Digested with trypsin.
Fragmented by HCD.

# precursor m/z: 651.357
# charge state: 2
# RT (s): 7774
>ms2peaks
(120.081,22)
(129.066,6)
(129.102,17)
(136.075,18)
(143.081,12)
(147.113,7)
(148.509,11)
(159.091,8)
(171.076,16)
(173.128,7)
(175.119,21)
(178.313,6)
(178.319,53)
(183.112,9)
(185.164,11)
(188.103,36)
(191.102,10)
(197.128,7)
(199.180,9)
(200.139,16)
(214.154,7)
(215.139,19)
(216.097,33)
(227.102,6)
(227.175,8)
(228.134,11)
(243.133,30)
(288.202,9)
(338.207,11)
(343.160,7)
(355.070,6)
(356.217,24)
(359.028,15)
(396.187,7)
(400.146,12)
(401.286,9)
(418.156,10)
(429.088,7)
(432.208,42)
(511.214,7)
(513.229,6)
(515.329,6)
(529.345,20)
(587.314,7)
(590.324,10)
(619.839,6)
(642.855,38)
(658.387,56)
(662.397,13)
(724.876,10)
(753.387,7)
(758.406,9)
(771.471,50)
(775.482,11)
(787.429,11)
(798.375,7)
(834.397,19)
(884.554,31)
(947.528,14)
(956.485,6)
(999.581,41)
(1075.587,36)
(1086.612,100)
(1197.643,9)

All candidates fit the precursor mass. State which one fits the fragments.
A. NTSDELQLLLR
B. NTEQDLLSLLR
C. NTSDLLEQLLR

Answer: C

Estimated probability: 0.99
Peak identities:
ion	m/z
y1	175.119
a2	188.103
int LL-CO	199.180
int LE-CO	215.139
b2	216.097
int LL	227.175
int LE	243.133
y2	288.202
int LLE-H2O	338.207
int LLE	356.217
b4-H2O	400.146
y3	401.286
b4	418.156
b5-H2O	513.229
y4	529.345
y5	658.387
y6	771.471
y7	884.554
y8	999.581
y9	1086.612
Likely also present: QVGAGDLFGLLGR, charge 2, m/z 651.86; its peaks: b2 228.134, y5 515.329, y6 662.397, y7 775.482, y9 947.528, y11 1075.587